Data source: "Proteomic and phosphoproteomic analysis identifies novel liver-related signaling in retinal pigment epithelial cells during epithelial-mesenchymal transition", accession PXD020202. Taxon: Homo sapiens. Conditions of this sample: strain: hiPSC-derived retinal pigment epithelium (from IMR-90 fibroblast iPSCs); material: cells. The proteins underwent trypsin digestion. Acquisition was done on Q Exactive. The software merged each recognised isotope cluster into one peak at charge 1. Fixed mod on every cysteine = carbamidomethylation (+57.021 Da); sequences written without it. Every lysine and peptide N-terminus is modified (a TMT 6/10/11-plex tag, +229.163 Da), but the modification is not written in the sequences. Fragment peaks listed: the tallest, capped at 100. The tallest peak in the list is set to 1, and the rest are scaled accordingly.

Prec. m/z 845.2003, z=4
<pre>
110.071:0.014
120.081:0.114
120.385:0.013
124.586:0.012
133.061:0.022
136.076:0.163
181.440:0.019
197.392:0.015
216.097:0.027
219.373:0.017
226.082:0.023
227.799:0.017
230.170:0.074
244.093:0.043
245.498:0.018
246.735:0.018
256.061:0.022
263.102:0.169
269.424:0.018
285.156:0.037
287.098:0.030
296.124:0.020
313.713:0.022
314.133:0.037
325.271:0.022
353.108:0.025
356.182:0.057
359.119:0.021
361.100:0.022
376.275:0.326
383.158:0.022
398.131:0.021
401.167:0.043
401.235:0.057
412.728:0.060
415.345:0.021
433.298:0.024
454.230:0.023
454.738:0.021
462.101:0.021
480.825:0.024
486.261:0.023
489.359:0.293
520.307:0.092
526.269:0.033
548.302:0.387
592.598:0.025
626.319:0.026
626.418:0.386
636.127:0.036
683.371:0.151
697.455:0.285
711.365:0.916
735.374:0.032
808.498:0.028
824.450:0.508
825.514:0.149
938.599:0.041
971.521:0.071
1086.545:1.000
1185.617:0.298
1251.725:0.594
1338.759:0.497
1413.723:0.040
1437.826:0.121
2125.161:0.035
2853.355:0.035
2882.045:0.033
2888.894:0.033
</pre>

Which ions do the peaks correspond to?
b7 1086.55, b4 711.37, y9 1251.73, b5 824.45, y10 1338.76, b3 548.30, y3 626.42, y1 376.28, b8 1185.62, y2 489.36, y4 697.46, internal-FD 263.10, imm(Y) 136.08, a4 683.37, y5 825.51, y11 1437.83, imm(F) 120.08, a3 520.31, intact tag 230.17, b6 971.52, b2 401.24, internal-DQ 244.09, internal-SPSE 401.17, y6 938.60, b10 1413.72, internal-PSE 314.13, internal-GNI 285.16, internal-DGN 287.10, internal-DQ-CO 216.10, y3++ 313.71, internal-DQD 359.12, internal-PSE-H2O 296.12, imm(H) 110.07

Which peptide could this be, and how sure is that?
GNFYIFDVLDQDGNIVSPSEIQAHLK
Confidence in the match: 0.99

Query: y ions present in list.
y1, y2, y3, y4, y5, y6, y9, y10 and y11.